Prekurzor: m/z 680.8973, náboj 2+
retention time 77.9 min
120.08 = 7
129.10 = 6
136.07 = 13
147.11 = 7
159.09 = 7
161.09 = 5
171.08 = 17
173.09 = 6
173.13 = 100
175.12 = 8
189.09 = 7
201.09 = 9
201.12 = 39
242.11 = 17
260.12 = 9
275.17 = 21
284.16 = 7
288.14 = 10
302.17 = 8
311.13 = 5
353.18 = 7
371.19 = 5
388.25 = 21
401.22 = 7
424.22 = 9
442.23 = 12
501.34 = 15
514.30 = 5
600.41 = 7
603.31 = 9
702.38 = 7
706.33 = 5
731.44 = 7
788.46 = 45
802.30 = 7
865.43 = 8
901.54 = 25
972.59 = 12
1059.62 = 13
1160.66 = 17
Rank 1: SITSALGMVLLGAK - very high
Molecular formula: C60H109N15O18S; Monoisotopic mass: 1359.7796 Da; Bonds covered: 11 of 13; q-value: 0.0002; Specificity: one end was not made by the enzyme
Matched peaks:
120.08 = 7 ?
129.10 = 6 y1-H2O
136.07 = 13 ?
147.11 = 7 y1
159.09 = 7 ?
161.09 = 5 internal TS-CO
171.08 = 17 internal TS-H2O
173.09 = 6 ?
173.13 = 100 a2
175.12 = 8 ?
189.09 = 7 internal TS
201.09 = 9 ?
201.12 = 39 b2
242.11 = 17 internal TSA-H2O
260.12 = 9 internal TSA
275.17 = 21 y3
284.16 = 7 b3-H2O
288.14 = 10 internal GMV
302.17 = 8 b3
311.13 = 5 ?
353.18 = 7 ?
371.19 = 5 b4-H2O
388.25 = 21 y4
401.22 = 7 internal LGMV
424.22 = 9 ?
442.23 = 12 b5-H2O
501.34 = 15 y5
514.30 = 5 ?
600.41 = 7 y6
603.31 = 9 ?
702.38 = 7 ?
706.33 = 5 ?
731.44 = 7 y7
788.46 = 45 y8
802.30 = 7 ?
865.43 = 8 ?
901.54 = 25 y9
972.59 = 12 y10
1059.62 = 13 y11
1160.66 = 17 y12

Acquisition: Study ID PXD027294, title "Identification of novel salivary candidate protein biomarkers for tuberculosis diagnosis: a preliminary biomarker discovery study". The sample derives from Homo sapiens. Saliva from people presenting with symptoms suggestive of tuberculosis was profiled by label-free shotgun proteomics to find candidate diagnostic protein biomarkers. Eleven confirmed TB cases were age-matched with eleven patients with other respiratory diseases, and pooled TB and non-TB samples were also run. Sample details: material: saliva. Enzyme used for proteolysis: trypsin. Fragment spectra were generated by HCD and measured on Q Exactive.